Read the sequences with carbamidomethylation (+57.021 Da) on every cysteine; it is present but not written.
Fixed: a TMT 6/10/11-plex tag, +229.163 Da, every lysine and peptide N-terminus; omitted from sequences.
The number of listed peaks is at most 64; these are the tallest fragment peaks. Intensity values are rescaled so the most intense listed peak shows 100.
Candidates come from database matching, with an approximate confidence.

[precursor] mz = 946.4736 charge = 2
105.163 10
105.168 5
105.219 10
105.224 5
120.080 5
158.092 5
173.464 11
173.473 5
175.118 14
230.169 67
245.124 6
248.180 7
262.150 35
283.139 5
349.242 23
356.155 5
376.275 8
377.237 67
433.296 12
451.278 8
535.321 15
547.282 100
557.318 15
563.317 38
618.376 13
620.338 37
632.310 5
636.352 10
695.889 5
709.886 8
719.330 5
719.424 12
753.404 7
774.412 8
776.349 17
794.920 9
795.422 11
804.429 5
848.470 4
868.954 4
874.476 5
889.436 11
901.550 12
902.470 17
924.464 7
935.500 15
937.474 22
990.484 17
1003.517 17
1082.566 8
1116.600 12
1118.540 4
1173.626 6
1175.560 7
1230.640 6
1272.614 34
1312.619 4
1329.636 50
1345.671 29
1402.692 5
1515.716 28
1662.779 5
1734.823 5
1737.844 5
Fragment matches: [(175.118, "y1 +R"), (262.150, "y2 +S"), (547.282, "y5 +GVE"), (719.330, "y7 +GD"), (776.349, "y8 +G"), (889.436, "y9 +L"), (990.484, "y10 +T"), (1118.540, "y11 +Q"), (1175.560, "y12 +G"), (1272.614, "y13 +P"), (1329.636, "y14 +G"), (1515.716, "y15 +W"), (377.237, "b1 +F"), (563.317, "b2 +W"), (620.338, "b3 +G"), (774.412, "b5 +PG"), (902.470, "b6 +Q"), (1003.517, "b7 +T"), (1116.600, "b8 +L"), (1173.626, "b9 +G"), (1230.640, "b10 +G"), (1345.671, "b11 +D"), (1402.692, "b12 +G"), (158.092, "y1-NH3"), (245.124, "y2-NH3"), (1312.619, "y14-NH3"), (349.242, "a1"), (535.321, "a2"), (874.476, "a6"), (937.474, "p-H2O++"), (283.139, "int PGQ"), (120.080, "F immonium"), (230.169, "intact tag")]
Rank 1: FWGPGQTLGGDGVESR
Confidence in the match: 0.99
Formula: C81[13C]4H127N22[15N]O26
Monoisotopic mass: 1890.9427 Da
Mass error: -5.3 ppm
Intensity explained: 74%
Cleavages seen: 14 of 15
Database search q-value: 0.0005
From protein: UBX domain-containing protein (CTHT_0069140, G0SH90)
Location: 142-157
Organism: Chaetomium thermophilum
Neutral mass: 1890.933 Da
Residues whose order the peaks leave open: V13-E14
Likely also present: KNAEPDTGFSTFFSETGQGK, 3+, precursor 945.83. Ions: y1 376.275, y2 433.296, y4 618.376, y5 719.424, y6 848.470, b4 901.550, y7 935.500, y8 1082.566

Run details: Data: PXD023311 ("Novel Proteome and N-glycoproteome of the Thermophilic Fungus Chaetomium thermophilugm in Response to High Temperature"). The sample was prepared from Thermochaetoides thermophila. Conditions of this sample: strain: CGMCC 3.17990; material: mycelium; medium: CCM medium; time: 3 days growth; temperature: 30, 50 and 55 °C mixed in one TMT set; fraction: 5. The proteins were cleaved with trypsin. Acquisition: HCD on Q Exactive Plus.